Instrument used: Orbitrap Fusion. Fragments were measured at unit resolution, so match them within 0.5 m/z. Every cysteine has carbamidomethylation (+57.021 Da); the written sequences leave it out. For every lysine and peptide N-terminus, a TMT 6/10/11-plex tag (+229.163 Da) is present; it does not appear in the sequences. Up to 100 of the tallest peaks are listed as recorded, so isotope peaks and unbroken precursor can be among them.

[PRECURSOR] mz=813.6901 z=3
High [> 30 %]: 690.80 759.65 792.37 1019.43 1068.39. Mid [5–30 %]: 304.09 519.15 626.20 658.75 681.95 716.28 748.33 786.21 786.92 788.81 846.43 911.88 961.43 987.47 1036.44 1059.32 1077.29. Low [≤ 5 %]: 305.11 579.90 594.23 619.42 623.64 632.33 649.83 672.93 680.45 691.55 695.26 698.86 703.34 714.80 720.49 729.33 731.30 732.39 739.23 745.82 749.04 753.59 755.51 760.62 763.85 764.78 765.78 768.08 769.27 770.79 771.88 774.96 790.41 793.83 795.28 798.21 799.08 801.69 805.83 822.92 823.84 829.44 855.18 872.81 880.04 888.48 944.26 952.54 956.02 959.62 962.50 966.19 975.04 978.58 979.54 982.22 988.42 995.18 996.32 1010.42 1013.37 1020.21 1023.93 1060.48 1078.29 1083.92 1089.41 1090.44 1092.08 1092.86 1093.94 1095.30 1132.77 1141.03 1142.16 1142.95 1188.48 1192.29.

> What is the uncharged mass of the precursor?
Take the m/z, subtract 1.00728, multiply what remains by 3, and you get 2438.048 Da.

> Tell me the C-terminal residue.
Arginine [R].

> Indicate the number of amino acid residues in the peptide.
It has 18 residues.

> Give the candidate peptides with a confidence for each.
YGS(+79.97)IVDDERLSAEEM(+15.99)DER
Confidence: almost certain, 99%

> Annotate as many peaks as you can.
y2 (304.09) | b3-H3PO4 (519.15) | b9-H3PO4++ (623.64) | y10++ (626.20) | b4-H3PO4 (632.33) | b9++ (672.93) | y11++ (690.80) | y5 (695.26) | b5-H3PO4 (731.30) | b5-H3PO4 iso1 (732.39) | y12++ (748.33) | b12-H3PO4++ (759.65) | y13++ (805.83) | b13-H3PO4++ (823.84) | b6-H3PO4 or y14-H2O++ (846.43) | y14++ (855.18) | b13++ (872.81) | b14-H3PO4++ (888.48) | y15++ (911.88) | b6 (944.26) | b7-H3PO4 (961.43) | b7-H3PO4 iso1 (962.50) | y17-H3PO4++ (975.04) | y8 (982.22) | b16-H3PO4++ (1019.43) | b7 (1059.32) | b7 iso1 (1060.48) | b16++ (1068.39) | b17-H3PO4++ (1083.92)